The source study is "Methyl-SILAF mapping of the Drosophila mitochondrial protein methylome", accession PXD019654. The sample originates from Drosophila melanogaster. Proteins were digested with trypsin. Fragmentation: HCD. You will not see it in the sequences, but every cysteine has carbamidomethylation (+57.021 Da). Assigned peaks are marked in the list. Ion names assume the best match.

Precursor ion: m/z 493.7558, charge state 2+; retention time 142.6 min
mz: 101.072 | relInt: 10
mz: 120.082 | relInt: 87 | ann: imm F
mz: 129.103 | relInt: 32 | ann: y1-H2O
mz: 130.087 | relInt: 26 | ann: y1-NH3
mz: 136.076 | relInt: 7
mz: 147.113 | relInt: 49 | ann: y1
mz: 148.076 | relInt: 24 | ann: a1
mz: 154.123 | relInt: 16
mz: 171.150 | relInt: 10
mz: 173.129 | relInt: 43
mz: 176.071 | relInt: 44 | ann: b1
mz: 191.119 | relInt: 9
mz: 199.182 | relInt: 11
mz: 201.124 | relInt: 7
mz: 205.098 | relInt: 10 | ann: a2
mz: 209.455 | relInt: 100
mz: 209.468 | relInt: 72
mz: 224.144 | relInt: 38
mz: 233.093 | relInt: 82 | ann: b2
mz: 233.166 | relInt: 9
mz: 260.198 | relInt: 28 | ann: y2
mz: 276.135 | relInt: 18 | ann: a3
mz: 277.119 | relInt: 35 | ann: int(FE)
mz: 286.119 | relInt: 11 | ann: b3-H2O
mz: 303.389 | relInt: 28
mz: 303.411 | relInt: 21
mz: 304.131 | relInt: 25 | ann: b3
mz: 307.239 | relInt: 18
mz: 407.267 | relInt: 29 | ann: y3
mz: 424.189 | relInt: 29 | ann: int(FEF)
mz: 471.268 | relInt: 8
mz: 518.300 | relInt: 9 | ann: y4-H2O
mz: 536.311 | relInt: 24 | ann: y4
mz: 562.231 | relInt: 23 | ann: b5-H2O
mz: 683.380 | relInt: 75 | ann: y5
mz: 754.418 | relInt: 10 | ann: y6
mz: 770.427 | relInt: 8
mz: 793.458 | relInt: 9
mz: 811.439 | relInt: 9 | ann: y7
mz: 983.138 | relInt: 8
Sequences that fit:
  [Formyl]-FGAFEFLK | 90%
Modifications: formylation on the N-terminus | Molecular formula: C50H67N9O12 | Monoisotopic mass: 985.4909 Da | Intensity explained: 61% | Protein: Citrate transport protein (sea, Q7KSQ0) | Position in protein: 110-117 | Taxon: Drosophila melanogaster | Order taken from the database: none